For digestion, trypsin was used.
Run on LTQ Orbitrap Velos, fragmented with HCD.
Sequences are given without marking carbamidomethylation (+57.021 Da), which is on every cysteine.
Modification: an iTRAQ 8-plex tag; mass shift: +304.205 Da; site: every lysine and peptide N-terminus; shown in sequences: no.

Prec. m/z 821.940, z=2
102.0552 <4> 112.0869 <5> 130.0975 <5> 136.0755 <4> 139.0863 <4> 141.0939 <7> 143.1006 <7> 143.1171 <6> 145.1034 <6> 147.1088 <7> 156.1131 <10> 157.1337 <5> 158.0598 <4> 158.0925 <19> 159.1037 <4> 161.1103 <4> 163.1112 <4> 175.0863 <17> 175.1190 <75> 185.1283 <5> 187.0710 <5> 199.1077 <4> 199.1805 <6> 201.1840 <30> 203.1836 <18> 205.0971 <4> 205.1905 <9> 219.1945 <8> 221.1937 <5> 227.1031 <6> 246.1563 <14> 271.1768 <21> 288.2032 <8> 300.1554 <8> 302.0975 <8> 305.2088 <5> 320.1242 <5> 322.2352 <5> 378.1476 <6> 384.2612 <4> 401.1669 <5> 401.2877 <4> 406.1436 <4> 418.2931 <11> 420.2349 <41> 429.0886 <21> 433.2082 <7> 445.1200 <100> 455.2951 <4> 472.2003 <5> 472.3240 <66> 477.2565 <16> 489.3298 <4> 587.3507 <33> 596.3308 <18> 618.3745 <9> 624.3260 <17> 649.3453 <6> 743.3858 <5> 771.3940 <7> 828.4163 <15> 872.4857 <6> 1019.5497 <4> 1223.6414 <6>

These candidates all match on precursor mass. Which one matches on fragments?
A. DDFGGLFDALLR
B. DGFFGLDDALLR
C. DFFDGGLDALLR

Option B.

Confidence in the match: confident
Peaks accounted for:
175.1190 y1
288.2032 y2
401.2877 y3
472.3240 y4
587.3507 y5
872.4857 y8
1019.5497 y9
1223.6414 y11
420.2349 b1
477.2565 b2
624.3260 b3
771.3940 b4
828.4163 b5
158.0925 y1-NH3
271.1768 y2-NH3
384.2612 y3-NH3
455.2951 y4-NH3
596.3308 a3
157.1337 internal AL-CO
185.1283 internal AL
187.0710 internal DA
205.0971 internal GF
300.1554 internal DAL
302.0975 internal DDA
401.1669 internal GLDD
433.2082 internal FGLD
112.0869 imm(R-NH3)
305.2088 tag ion